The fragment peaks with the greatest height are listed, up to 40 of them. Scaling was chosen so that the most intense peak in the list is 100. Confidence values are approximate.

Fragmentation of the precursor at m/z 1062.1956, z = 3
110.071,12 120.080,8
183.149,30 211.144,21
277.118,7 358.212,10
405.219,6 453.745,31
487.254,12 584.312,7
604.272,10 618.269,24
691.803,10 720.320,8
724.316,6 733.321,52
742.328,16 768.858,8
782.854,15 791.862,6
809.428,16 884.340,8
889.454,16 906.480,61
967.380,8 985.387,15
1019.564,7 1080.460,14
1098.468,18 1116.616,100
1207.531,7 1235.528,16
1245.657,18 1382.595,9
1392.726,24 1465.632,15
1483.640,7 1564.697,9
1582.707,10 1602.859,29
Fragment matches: y4 at 584.31 | y6 +PQ at 809.43 | y6(2+) at 405.22 | y7 +P at 906.48 | y7(2+) at 453.75 | y8 +L at 1019.56 | y9 +P at 1116.62 | y10 +E at 1245.66 | y11 +F at 1392.73 | y13 +PI at 1602.86 | b7 at 884.34 | b8 +T at 985.39 | b9 +L at 1098.47 | b10 +H at 1235.53 | b10(2+) at 618.27 | b11 +F at 1382.60 | b11(2+) at 691.80 | b12 +T at 1483.64 | b12(2+) at 742.33 | b13 +V at 1582.71 | b13(2+) at 791.86 | y7-NH3 at 889.45 | b8-H2O at 967.38 | b9-H2O at 1080.46 | b12-H2O at 1465.63 | b12-H2O(2+) at 733.32 | b13-H2O at 1564.70 | b13-H2O(2+) at 782.85 | a10 at 1207.53 | internal PI-CO at 183.15 | internal PI at 211.14 | internal FE at 277.12 | internal PIF at 358.21 | internal PIFE at 487.25 | immonium H at 110.07 | immonium F at 120.08
Top candidate: (pyro)-QYIDEDHTLHFTVPIFEPLPPQYFVR [0.99]
Molecular formula: C153H214N34O41; Intensity explained: 96%; Cleavages seen: 14 of 25; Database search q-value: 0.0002; Precursor neutral mass: 3183.565 Da; Order not shown by the fragments: Q1-H7, P14-I15, P21-Q22, Y23-R26

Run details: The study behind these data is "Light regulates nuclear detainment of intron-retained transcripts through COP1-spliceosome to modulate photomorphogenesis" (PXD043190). The biological source of the sample is Arabidopsis thaliana. Recorded for this sample: genotype: DCS3 overexpression (HA tag); treatment: immunoprecipitation bait DCS3 (HA tag). Enzymatic digestion was performed using trypsin. Spectra were acquired by HCD fragmentation; the instrument was Orbitrap Fusion.